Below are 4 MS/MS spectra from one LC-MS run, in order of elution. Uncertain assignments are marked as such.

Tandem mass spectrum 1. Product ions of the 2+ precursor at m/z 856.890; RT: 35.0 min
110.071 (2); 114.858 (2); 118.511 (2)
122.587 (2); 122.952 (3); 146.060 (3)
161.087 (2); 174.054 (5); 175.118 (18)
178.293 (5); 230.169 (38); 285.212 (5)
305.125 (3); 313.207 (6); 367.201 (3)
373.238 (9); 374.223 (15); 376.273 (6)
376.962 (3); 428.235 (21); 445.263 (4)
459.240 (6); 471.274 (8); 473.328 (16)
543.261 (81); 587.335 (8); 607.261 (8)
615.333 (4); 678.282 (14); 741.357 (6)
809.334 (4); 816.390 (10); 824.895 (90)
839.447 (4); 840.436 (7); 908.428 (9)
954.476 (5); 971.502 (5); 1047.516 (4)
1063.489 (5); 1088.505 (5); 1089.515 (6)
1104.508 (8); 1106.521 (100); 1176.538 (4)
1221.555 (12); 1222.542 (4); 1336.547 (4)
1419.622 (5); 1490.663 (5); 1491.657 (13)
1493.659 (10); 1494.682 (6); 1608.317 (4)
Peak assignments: y1 +R (175.118), y7 (908.428), y9 +PT (1106.521), y10 +D (1221.555), b3 +[TMT6plex]-M[Oxidation]DD (607.261), y5-NH3 (678.282), y9-H2O (1088.505), y9-NH3 (1089.515), b2-CH4SO (428.235), b3-CH4SO (543.261), b6-CH4SO (840.436), b7-CH4SO (954.476), precursor-CH4SO^2+ (824.895), cleaved tag (230.169)
Peptide: [TMT6plex]-M[Oxidation]DDPTVNW[Trp->Kynurenin]SNER
Match probability: 0.35

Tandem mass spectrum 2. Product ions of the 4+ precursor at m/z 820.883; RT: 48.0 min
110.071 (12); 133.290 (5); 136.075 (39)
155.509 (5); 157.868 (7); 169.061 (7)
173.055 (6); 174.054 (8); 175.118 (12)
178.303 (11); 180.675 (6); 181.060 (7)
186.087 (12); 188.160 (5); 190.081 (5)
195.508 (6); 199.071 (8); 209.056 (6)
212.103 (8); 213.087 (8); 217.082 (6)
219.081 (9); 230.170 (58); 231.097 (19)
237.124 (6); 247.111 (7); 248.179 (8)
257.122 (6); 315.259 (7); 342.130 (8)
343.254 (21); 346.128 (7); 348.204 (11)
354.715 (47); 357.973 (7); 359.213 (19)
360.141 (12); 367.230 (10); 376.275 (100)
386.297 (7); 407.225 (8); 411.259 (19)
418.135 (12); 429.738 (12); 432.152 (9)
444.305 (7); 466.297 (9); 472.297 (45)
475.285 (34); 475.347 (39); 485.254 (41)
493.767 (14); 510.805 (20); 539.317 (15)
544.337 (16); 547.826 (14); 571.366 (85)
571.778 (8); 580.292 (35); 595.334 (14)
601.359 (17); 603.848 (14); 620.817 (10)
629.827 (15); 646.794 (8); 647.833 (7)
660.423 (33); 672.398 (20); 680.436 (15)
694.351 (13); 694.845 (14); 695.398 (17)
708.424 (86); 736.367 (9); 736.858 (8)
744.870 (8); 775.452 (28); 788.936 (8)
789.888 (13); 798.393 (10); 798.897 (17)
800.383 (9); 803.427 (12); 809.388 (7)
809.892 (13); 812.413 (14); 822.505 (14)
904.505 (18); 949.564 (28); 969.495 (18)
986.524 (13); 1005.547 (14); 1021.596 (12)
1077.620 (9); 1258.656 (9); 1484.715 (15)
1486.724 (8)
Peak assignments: y1 +K[TMT6plex] (376.275), y2 +V (475.347), y4 +GQ (660.423), y5 +D (775.452), y6 +E (904.505), y7 +T (1005.547), y11^2+ (736.367), b1 +[TMT6plex]-H (367.230), b2 +V (466.297), b3 +E (595.334), int ETE-H2O (342.130), int EES (346.128), int ETE (360.141), imm(H) (110.071), imm(Y) (136.075), cleaved tag (230.170)
Peptide: [TMT6plex]-HVEM[Oxidation]YQ[Deamidated]WVETEESSEYTEDGQVK[TMT6plex] isolated at M+2
Match probability: 0.80
Runners-up: [TMT6plex]-HVEM[Oxidation]YQWVETEESSEYTEDGQVK[TMT6plex] isolated at M+3 (prob. 0.05)
A deamidated peptide is hard to tell from a heavier isotope of the unmodified one.

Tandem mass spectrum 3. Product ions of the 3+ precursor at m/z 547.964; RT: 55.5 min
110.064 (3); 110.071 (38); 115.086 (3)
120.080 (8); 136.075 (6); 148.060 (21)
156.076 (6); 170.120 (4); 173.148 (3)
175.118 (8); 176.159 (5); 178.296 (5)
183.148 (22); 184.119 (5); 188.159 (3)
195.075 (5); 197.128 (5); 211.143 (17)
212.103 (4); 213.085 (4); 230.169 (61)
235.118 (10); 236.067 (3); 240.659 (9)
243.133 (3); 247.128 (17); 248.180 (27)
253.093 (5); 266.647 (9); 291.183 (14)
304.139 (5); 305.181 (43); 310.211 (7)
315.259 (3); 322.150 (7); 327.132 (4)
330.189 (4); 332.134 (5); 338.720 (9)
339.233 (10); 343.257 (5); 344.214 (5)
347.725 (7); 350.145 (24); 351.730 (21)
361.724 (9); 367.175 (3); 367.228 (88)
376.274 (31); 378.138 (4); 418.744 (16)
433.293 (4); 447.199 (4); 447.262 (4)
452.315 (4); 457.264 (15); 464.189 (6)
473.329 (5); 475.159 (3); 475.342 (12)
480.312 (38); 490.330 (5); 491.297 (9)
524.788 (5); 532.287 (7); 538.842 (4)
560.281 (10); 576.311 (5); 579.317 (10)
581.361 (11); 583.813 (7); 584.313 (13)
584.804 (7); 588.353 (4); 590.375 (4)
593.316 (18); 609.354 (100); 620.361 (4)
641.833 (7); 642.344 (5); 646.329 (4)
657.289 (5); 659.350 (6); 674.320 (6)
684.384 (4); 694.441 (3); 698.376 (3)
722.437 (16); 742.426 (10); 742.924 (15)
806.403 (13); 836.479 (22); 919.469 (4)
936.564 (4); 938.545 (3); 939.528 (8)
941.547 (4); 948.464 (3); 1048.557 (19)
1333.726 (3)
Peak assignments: y1 +E (148.060), y2 +V (247.128), y4 +PI (457.264), y7 +PDH (806.403), b1 +[TMT6plex]-H (367.228), b1^2+ (184.119), b2 +L (480.312), b2^2+ (240.659), b3 +E (609.354), b3^2+ (305.181), b4 +I (722.437), b4^2+ (361.724), b5 +N (836.479), b5^2+ (418.744), b7 +PD (1048.557), b7^2+ (524.788), b8^2+ +H (593.316), b9^2+ +P (641.833), b10^2+ +I (698.376), y5-H2O (576.311), b8-H2O^2+ (584.313), b8-NH3^2+ (584.804), a1 (339.233), a2 (452.315), a3 (581.361), a4 (694.441), int PI-CO (183.148), int PI (211.143), int NP (212.103), int PD (213.085), int HP (235.118), int LE (243.133), int DH (253.093), int PIV (310.211), int PDH (350.145), int PDHP (447.199), int NPDH (464.189), int PDHPI (560.281), int PDHPIV (659.350), imm(H) (110.071), cleaved tag (230.169)
Peptide: [TMT6plex]-HLEINPDHPIVE
Match probability: 0.99
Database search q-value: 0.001
Stretches of unproven order: P6-D7

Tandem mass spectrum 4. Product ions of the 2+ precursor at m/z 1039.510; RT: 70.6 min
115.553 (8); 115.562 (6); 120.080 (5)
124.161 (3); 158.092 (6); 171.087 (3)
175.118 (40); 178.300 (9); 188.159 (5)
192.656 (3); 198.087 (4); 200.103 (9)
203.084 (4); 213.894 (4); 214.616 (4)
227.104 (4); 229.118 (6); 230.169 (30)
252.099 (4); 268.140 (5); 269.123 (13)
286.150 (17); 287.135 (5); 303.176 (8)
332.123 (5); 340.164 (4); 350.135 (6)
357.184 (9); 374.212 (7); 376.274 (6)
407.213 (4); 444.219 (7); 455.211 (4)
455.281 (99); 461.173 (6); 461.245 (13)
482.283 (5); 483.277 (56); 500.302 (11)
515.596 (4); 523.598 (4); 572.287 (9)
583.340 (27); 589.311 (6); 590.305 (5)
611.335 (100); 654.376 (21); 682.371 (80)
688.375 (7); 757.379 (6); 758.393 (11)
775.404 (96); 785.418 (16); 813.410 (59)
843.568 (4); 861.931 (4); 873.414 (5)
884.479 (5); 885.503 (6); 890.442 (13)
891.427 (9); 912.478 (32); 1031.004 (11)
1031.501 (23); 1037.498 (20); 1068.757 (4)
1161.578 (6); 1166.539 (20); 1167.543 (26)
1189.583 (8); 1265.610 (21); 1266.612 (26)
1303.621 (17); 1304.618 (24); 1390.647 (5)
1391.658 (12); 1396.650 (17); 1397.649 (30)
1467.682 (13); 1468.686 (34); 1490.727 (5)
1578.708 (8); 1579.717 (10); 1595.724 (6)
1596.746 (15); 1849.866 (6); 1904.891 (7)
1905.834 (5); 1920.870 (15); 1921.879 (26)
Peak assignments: y1 +R (175.118), y2 +Q (303.176), y3 +A (374.212), y4 +S (461.245), y6 +VQ (688.375), y7 +S (775.404), y9 +FD (1037.498), y10 +E (1166.539), y11 +V (1265.610), y12 +M (1396.650), y13 +A (1467.682), b3 +[TMT6plex]-N[Ammonia-loss]GV (483.277), b4 +Q (611.335), b5 +A (682.371), b6 +M (813.410), b7 +V (912.478), b10 +EFD (1303.621), b11 +S (1390.647), y1-NH3 (158.092), y2-NH3 (286.150), y3-NH3 (357.184), y4-NH3 (444.219), y14-NH3 (1578.708), a3 (455.281), a4 (583.340), a5 (654.376), a6 (785.418), a7 (884.479), precursor-NH3^2+ (1031.004), int QA (200.103), int AM (203.084), int VE (229.118), int QSA-H2O (269.123), int QSA (287.135), int FDS-H2O (332.123), int FDS (350.135), imm(F) (120.080), cleaved tag (230.169), precursor-NH3^2+ 13C (1031.501), y10 13C (1167.543), y11 13C (1266.612), b10 13C (1304.618), y14-NH3 13C (1579.717)
Peptide: [TMT6plex]-N[Ammonia-loss]GVQAMVEFDSVQSAQR
Match probability: 0.70

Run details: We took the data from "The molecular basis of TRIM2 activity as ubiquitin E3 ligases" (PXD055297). Species listed for the study: Homo sapiens and Mus musculus. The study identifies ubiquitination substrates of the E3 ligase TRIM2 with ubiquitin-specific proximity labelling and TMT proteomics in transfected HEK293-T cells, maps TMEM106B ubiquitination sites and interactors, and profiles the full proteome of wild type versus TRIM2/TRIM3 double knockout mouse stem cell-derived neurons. Conditions of this sample: method: TMT isobaric labelling, high pH reversed-phase fractionation, nanoLC-MS/MS DDA; fraction: fraction 7. Proteolysis was carried out with trypsin. The method of fragmentation was HCD.